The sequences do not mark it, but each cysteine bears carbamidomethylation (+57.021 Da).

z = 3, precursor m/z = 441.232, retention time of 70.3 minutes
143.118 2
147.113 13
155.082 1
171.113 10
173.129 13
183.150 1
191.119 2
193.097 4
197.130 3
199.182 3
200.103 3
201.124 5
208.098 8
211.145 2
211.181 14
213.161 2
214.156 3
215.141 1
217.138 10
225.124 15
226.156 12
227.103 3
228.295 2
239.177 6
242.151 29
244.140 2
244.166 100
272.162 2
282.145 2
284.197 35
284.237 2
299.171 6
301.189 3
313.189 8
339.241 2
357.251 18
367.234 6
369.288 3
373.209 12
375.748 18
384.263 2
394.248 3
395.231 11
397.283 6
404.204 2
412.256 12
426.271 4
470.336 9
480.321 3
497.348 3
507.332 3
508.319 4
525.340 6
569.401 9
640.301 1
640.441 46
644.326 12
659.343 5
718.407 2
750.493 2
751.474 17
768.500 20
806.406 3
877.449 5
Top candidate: MISIAFGDDKPK (90%)
Calculated mass: 1320.6748 Da
Bond coverage: 5 of 11
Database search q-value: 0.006
Protein: DICER-2 (Dicer-2, D7UT11)
Protein positions: 974-985
Neutral mass: 1320.674 Da
Residues the ladder does not order: M1-I4, G7-K10
Assignments: {"147.113": "y1", "217.138": "a2", "226.156": "y2-H2O", "244.166": "y2", "272.162": "internal-SIA", "659.343": "y6", "806.406": "y7", "877.449": "y8"}

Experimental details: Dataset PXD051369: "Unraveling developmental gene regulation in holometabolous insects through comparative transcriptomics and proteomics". The sample under study is from Bombyx mori. Sample conditions: material: whole animal; time: pupa, day 3 post-pupation; stage: pupa. Digestion of the proteins employed trypsin. Acquired on Orbitrap Exploris 480 with HCD.